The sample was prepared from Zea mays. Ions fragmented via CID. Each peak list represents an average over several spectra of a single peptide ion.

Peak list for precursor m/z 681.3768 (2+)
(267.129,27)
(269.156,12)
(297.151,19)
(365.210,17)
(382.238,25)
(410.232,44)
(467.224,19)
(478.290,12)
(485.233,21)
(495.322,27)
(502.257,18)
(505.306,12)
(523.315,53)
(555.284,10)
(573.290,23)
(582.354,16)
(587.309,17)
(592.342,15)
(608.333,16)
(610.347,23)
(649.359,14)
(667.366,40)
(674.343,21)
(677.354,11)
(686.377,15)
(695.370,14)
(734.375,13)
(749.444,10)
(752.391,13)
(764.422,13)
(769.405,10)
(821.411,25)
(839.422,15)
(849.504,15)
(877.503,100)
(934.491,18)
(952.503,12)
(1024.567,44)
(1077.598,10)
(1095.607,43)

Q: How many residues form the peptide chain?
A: The peptide has 14 residues.

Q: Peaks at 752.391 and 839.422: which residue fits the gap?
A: The gap is 87.031, which matches serine (S), residue mass 87.032.

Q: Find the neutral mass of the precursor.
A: The neutral mass is 1360.739 Da, from (m/z − 1.00728) × 2.

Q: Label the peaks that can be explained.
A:
- 877.503: b10
- 523.315: b6
- 410.232: b5
- 1024.567: b11
- 1095.607: b12
- 667.366: b8
- 267.129: y2
- 495.322: a6
- 821.411: y8-H2O
- 382.238: a5
- 610.347: b7
- 485.233: y4
- 467.224: y4-H2O
- 297.151: b4
- 934.491: y9-H2O
- 582.354: a7
- 849.504: a10
- 839.422: y8
- 592.342: b7-H2O
- 695.370: y6
- 649.359: b8-H2O
- 734.375: y7-H2O
- 764.422: b9
- 752.391: y7
- 269.156: a4
- 505.306: b6-H2O
- 952.503: y9
- 677.354: y6-H2O
- 1077.598: b12-H2O

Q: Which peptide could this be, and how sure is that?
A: AGPALLSGPIFATF
Posterior probability: 99%

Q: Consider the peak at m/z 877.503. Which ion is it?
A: Ion b10 is the peak at m/z 877.503: the first 10 residues (AGPALLSGPI), charge 1+.

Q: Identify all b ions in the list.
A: b4, b5, b6, b7, b8, b9, b10, b11 and b12.

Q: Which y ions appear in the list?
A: y2, y4, y6, y7, y8 and y9.